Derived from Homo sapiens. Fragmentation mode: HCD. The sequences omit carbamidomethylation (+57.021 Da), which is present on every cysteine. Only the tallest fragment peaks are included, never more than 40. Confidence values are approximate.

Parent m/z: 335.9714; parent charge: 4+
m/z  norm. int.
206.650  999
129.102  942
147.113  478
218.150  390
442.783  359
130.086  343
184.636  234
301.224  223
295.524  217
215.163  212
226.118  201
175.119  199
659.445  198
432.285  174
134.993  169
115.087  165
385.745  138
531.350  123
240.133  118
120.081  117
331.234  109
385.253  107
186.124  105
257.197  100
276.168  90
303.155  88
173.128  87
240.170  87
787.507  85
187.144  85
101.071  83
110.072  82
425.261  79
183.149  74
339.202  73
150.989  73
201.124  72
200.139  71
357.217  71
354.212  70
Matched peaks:
mz,ion
147.113,y1+ +K
218.150,y2+ +A
331.234,y3+ +I
432.285,y4+ +T
531.350,y5+ +V
659.445,y6+ +K
787.507,y7+ +Q
442.783,y8++ +P
295.524,y8+++
257.197,b2+ +KK
129.102,b2++
130.086,y1-NH3+
200.139,y2-H2O+
201.124,y2-NH3+
385.253,y7-H2O++
385.745,y7-NH3++
240.170,b2-NH3+
226.118,PQ internal
354.212,PQK internal
101.071,immonium Q
Interpretation: KKTVPQKVTIAK [0.99]
Modifications: none | Chemical formula: C61H113N17O16 | Theoretical neutral mass: 1339.8551 Da | Mass error: +1.0 ppm | Intensity explained: 57% | Backbone bonds with an ion: 9 of 11 | Precursor neutral mass: 1339.856 Da | Stretches of unproven order: T3-V4